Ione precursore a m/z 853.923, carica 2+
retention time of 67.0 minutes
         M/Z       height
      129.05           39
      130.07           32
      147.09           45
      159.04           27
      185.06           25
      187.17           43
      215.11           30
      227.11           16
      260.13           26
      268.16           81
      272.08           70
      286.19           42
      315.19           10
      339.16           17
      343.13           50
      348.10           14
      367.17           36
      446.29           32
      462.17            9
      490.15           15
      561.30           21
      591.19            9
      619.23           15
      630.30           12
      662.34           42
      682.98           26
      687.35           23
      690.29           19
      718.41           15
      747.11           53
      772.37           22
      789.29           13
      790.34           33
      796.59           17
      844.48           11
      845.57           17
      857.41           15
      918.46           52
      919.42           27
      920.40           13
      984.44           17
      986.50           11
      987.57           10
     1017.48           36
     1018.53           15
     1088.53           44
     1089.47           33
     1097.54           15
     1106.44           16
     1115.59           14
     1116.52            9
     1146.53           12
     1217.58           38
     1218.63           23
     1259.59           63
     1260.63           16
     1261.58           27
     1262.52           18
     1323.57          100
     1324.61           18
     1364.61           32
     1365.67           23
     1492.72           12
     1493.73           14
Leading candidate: DVGAFEAVKNDDWLK (near certain, 99%)
PTMs: none
Molecular formula: C77H115N19O25
Calculated mass: 1705.8312 Da
Share of listed intensity explained: 59%
Cleavages seen: 13 of 14
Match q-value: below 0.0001
Observed mass: 1705.831 Da
Ion assignments:
- y1-H2O, 129.05
- y1, 147.09
- immonium W, 159.04
- a2, 187.17
- b2, 215.11
- y2, 260.13
- b3, 272.08
- a4, 315.19
- b4, 343.13
- y3, 446.29
- a5, 462.17
- b5, 490.15
- y4, 561.30
- a6, 591.19
- b6, 619.23
- y11²⁺, 682.98
- b7, 690.29
- y12²⁺, 718.41
- y13²⁺, 747.11
- b8, 789.29
- y6, 790.34
- y14²⁺, 796.59
- y7, 918.46
- y7 13C, 919.42
- y8, 1017.48
- y8 13C, 1018.53
- y9, 1088.53
- y9 13C, 1089.47
- b11, 1146.53
- y10, 1217.58
- y10 13C, 1218.63
- b12, 1261.58
- b12 13C, 1262.52
- y11, 1364.61
- y11 13C, 1365.67
- y13, 1492.72
- y13 13C, 1493.73

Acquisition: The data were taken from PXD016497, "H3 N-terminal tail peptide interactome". Origin (species): Xenopus laevis. The sample: material: egg extract; extract: biotinylated H3.3 N-terminal tail peptide pull-down, streptavidin beads. Digested with trypsin. Peptides were fragmented with HCD and the spectra were recorded on Orbitrap Fusion. Low-resolution MS/MS; allow 0.5 m/z on fragment masses.